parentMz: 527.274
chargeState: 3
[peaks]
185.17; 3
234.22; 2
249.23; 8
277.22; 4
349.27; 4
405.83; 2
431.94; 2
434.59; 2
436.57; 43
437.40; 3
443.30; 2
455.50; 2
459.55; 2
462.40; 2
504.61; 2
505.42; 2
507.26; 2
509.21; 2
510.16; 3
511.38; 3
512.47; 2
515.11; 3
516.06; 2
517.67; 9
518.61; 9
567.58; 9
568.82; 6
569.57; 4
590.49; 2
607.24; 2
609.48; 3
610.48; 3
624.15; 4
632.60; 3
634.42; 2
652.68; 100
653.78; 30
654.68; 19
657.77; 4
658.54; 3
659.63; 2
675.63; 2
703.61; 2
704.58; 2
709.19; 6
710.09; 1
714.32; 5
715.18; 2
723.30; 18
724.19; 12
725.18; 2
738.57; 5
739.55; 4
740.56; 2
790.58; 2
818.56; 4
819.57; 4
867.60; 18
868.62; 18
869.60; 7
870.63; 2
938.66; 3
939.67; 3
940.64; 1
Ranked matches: {"YLGLSEASAEDIRR": "90%"}
Formula: C67H110N20O24 | Theoretical neutral mass: 1578.8002 Da | Explained intensity: 28% | Cleavages seen: 2 of 13 | Order taken from the database: Y1-L2, G3-L4, S5-R14
Peak labels: 249.23 (a_2) | 277.22 (b_2) | 567.58 (y_10(2+)) | 652.68 (y_12(2+))

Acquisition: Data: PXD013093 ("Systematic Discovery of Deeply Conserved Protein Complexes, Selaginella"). Sampled organism(s): Selaginella moellendorffii. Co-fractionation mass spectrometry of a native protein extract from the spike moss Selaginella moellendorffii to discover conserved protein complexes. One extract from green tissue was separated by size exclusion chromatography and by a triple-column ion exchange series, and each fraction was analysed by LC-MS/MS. Conditions of this sample: run type: fraction series; material: green tissue; extract: native protein extract, size exclusion chromatography; fraction: SEC fraction 26. For digestion, trypsin was used. The measurements were made on Orbitrap Fusion Lumos. Expect fragment mass errors of up to 0.5 m/z.